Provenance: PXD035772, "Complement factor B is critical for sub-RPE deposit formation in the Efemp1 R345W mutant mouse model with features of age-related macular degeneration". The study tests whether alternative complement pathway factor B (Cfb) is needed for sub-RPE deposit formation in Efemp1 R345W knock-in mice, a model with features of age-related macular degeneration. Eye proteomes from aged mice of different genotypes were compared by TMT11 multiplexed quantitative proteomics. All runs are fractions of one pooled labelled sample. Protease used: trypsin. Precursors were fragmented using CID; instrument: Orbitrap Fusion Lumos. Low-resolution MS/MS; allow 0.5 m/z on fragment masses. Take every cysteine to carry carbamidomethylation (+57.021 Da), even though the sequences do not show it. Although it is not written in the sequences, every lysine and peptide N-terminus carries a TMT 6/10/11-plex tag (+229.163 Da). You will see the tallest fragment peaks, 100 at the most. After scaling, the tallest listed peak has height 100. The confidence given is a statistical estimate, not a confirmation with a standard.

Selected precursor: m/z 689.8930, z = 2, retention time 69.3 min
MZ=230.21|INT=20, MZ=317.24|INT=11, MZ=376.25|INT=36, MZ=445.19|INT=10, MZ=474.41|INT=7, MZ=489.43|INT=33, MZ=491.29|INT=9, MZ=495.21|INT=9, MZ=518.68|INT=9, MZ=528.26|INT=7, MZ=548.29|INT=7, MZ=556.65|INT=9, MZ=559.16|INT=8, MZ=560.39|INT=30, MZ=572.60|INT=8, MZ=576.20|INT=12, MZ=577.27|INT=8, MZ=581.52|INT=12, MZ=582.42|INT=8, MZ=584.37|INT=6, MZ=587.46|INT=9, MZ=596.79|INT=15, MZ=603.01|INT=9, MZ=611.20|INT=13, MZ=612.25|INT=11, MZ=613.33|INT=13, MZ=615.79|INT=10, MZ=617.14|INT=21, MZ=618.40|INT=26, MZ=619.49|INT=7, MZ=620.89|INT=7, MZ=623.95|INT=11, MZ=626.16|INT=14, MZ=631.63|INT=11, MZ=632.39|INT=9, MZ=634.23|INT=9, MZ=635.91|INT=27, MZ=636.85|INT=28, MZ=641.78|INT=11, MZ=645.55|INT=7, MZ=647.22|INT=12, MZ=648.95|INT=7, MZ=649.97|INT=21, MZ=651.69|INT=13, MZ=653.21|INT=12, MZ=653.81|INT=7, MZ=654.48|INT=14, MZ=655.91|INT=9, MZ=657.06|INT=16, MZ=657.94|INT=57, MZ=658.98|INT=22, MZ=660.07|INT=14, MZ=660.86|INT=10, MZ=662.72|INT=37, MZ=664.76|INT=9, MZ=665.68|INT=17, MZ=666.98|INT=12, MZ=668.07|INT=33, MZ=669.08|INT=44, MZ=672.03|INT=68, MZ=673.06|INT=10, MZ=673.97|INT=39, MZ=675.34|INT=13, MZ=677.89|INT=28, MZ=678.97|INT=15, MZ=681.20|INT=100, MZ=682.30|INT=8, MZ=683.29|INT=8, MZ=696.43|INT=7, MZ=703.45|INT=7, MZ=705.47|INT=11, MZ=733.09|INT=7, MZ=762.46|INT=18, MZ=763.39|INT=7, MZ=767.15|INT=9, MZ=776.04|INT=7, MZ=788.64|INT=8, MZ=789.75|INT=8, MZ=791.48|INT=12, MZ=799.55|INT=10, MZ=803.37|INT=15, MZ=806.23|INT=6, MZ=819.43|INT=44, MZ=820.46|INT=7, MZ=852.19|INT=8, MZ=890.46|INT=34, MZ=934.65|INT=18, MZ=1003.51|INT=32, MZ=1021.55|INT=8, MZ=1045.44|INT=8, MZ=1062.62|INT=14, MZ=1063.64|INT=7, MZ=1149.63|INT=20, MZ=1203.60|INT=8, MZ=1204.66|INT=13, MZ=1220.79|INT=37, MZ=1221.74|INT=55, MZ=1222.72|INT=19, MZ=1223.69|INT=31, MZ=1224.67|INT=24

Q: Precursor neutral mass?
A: Subtract 1.00728 from the m/z and multiply the result by 2: 1377.771 Da.

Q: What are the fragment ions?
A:
| m/z | ion |
|---|---|
| 376.25 | y1 +K |
| 489.43 | y2 +L |
| 560.39 | y3 +A |
| 803.37 | y5 +NE |
| 934.65 | y6 +M |
| 1062.62 | y7 +Q |
| 317.24 | b1 +S |
| 445.19 | b2 +Q |
| 576.20 | b3 +M |
| 819.43 | b5 +NE |
| 890.46 | b6 +A |
| 1003.51 | b7 +L |
| 548.29 | a3 |
| 681.20 | prec-H2O++ |
| 820.46 | b5 iso1 |
| 1063.64 | y7 iso1 |

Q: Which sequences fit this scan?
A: SQMNEALK [0.95]

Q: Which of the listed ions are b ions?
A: b1, b2, b3, b5, b6 and b7.

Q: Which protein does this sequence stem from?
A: Protein FAM151B (Fam151b, D3YUE4), residues 43 to 50.

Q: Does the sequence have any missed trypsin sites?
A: None.